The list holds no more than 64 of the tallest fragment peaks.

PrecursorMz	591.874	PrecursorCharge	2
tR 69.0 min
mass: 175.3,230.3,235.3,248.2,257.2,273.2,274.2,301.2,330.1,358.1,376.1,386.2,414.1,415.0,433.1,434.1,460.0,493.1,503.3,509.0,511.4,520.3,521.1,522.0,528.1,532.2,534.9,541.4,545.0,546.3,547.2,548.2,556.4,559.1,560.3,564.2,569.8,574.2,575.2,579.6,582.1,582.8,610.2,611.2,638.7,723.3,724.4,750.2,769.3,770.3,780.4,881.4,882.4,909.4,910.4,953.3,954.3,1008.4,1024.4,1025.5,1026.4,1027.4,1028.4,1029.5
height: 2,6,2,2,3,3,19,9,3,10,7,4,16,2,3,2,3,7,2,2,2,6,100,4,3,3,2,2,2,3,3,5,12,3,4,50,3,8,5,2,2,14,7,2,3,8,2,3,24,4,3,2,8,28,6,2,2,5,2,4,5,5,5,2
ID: [+229.1629]-ALPVIGEVR (secure)
Modified residues: a TMT 6/10/11-plex tag on the N-terminus
Elemental formula: C51[13C]4H96N13[15N]O14
Monoisotopic mass: 1181.7335 Da
Explained intensity: 36%
Backbone bonds with an ion: 7 of 8
Organism: Homo sapiens
Neutral mass: 1181.733 Da
Termini: one end was not made by the enzyme
Order not shown by the fragments: P3-V4
Annotated peaks: y2 274.2, y4 460.0, y7 769.3, y8 882.4, b1 301.2, b2 414.1, b4 610.2, b5 723.3, b6 780.4, b7 909.4, b8 1008.4, b3-H2O 493.1, a2 386.2, a7 881.4, parent-H2O²⁺ 582.8, b2+i 415.0, b4+i 611.2, b5+i 724.4, y7+i 770.3, b7+i 910.4

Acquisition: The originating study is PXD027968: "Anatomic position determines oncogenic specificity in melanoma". Sample species: Homo sapiens. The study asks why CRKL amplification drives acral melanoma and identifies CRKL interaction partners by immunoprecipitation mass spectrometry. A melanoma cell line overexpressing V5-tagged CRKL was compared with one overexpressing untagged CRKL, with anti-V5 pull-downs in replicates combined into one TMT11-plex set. For digestion, trypsin was used. Acquisition: CID on Orbitrap Fusion Lumos. MS2 resolution: low (0.5 m/z tolerance).